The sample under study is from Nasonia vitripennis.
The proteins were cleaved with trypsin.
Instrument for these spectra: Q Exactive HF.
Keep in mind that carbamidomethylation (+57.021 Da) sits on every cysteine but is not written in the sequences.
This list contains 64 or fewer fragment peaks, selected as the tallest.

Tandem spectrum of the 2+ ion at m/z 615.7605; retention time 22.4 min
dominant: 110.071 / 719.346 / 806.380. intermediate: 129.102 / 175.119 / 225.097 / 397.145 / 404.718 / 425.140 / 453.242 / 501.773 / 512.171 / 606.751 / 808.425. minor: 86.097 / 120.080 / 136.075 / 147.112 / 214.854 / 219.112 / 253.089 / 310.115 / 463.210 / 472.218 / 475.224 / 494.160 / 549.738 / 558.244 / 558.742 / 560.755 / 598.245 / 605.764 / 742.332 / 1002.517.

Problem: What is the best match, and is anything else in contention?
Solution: DGDHSPFGQDR
Chance of being right: 0.99

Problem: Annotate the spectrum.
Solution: 110.071: imm H, 120.080: imm F, 175.119: y1, 225.097: internal-HS, 310.115: internal-GDH, 397.145: a4, 425.140: b4, 463.210: y8-H2O++, 472.218: y8++, 475.224: y4, 494.160: b5-H2O, 512.171: b5, 549.738: y10-NH3++, 558.244: y10++, 558.742: y10++ 13C, 606.751: p-H2O++, 719.346: y6, 806.380: y7

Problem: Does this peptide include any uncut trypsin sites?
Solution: No.

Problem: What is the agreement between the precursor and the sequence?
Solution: The theoretical value, m/z 615.7603, yields a relative error of +0.3 ppm.